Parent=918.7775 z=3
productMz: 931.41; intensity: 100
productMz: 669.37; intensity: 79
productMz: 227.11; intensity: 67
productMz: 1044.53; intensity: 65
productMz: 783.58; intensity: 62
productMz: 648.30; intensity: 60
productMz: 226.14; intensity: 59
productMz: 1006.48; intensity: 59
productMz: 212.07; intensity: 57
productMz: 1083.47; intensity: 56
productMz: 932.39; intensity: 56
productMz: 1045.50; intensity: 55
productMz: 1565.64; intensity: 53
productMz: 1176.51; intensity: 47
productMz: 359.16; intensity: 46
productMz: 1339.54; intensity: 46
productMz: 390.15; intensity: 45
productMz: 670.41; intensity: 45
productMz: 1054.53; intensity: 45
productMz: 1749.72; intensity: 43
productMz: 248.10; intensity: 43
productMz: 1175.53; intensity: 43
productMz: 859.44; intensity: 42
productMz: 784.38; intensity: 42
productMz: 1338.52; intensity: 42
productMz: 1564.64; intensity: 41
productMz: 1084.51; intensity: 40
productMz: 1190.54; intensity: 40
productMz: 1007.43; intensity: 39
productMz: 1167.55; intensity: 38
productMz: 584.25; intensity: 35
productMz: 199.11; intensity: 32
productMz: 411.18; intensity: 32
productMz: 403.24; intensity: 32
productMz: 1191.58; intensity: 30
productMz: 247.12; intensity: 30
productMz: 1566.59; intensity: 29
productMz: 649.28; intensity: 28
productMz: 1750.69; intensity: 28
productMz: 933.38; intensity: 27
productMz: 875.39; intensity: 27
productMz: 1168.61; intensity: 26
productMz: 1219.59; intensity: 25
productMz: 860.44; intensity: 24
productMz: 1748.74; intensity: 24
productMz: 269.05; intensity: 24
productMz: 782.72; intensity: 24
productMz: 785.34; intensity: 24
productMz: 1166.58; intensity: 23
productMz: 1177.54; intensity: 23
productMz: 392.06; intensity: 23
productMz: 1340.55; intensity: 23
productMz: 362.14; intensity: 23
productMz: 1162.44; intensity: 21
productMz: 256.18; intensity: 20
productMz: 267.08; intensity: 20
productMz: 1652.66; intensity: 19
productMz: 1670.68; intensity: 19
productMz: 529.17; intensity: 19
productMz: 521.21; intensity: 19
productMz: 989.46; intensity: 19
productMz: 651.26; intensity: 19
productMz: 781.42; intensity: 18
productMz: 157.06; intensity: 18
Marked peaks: 256.18 [y2 +TK[Label:13C(6)15N(2)]], 403.24 [y3 +F], 267.08 [y4++ +E], 669.37 [y5 +H], 784.38 [y6 +D], 931.41 [y7 +F], 1044.53 [y8 +I], 1175.53 [y9 +M], 1338.52 [y10 +Y], 1564.64 [y12 +PE], 782.72 [y12++], 1748.74 [y14 +PS], 875.39 [y14++], 1166.58 [y19++], 212.07 [b4++], 648.30 [b6 +PQ], 859.44 [b8 +PN], 1006.48 [b9 +F], 1190.54 [b11 +PS], 1176.51 [b20++], 651.26 [y5-H2O], 269.05 [b3-H2O], 989.46 [b9-NH3], 781.42 [b14-H2O++], 1167.55 [b20-H2O++], 649.28 [b6 isotope], 670.41 [y5 isotope], 785.34 [y6 isotope], 860.44 [b8 isotope], 932.39 [y7 isotope], 1007.43 [b9 isotope], 1045.50 [y8 isotope], 1191.58 [b11 isotope]
Rank 1: ASQK[Label:13C(6)15N(2)]PQPNFPSPEYMIFDHEFTK[Label:13C(6)15N(2)]
Posterior probability: 0.99
Theoretical neutral mass: 2753.3130 Da; Error: -0.9 ppm; Share of listed intensity explained: 55%; Backbone bonds with an ion: 14 of 22; Protein's organism: Homo sapiens; Order taken from the database: A1-K4, P5-Q6, P7-N8, P10-S11, P12-E13, T22-K23

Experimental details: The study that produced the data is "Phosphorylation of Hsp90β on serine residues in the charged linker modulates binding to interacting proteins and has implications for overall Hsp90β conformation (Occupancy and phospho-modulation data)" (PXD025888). Sampled organism(s): Homo sapiens. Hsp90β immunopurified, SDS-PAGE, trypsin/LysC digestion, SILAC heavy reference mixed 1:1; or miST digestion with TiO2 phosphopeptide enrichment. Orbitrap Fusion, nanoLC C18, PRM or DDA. Spectra from Orbitrap Fusion. The fragment scans are low resolution (about ±0.5 m/z).